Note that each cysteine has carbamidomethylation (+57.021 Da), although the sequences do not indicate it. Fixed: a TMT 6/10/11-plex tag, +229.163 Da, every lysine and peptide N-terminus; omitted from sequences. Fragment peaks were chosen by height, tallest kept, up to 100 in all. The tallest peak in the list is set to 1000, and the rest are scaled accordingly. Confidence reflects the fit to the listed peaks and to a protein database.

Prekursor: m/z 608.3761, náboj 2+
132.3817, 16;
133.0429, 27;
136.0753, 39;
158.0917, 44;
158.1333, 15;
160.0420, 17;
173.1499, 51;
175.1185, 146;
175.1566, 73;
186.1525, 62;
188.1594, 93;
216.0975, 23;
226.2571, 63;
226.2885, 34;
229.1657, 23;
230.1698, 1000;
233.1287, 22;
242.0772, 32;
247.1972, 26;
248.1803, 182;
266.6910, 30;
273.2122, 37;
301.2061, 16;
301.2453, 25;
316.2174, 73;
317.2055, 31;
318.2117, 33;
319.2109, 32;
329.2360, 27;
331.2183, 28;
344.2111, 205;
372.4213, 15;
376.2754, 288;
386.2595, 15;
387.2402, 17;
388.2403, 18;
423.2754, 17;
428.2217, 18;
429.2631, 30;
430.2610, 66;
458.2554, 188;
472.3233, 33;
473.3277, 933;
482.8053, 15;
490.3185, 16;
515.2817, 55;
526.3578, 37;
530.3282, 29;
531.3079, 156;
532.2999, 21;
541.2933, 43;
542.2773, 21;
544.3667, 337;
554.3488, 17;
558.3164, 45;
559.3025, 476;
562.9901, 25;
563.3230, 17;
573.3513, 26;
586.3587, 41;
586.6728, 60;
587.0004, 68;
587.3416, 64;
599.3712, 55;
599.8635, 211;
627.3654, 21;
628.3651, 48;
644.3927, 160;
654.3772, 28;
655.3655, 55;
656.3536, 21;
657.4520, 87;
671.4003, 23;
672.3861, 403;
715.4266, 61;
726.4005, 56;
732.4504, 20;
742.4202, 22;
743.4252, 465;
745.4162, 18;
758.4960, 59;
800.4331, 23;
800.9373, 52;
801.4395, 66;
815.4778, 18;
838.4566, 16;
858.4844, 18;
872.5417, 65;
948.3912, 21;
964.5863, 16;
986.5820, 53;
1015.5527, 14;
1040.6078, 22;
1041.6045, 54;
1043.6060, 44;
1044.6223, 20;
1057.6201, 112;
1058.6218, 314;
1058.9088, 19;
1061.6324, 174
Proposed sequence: NNTIAPK (99%)
Molecular formula: C48[13C]8H96N12[15N]2O15; Mass error: -1.0 ppm; Taxon: Homo sapiens; Measured neutral mass: 1214.738 Da; Stretches of unproven order: none
What each peak is: 216.0975 = int NT, 230.1698 = cleaved tag, 316.2174 = a1, 344.2111 = b1, 376.2754 = y1, 430.2610 = a2, 458.2554 = b2, 473.3277 = y2, 526.3578 = y3-H2O, 531.3079 = a3, 541.2933 = b3-H2O, 542.2773 = b3-NH3, 544.3667 = y3, 559.3025 = b3, 599.3712 = precursor-H2O 2+, 599.8635 = precursor-NH3 2+, 644.3927 = a4, 654.3772 = b4-H2O, 655.3655 = b4-NH3, 657.4520 = y4, 672.3861 = b4, 715.4266 = a5, 726.4005 = b5-NH3, 743.4252 = b5, 758.4960 = y5, 872.5417 = y6

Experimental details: Sampled organism(s): Homo sapiens. Sample conditions: strain: SaOS-2; material: osteosarcoma cells; tmt mix: MST4 overexpression and empty vector control, three replicates each. The protease used was trypsin. Fragmentation was carried out by HCD, with Orbitrap Fusion as the instrument.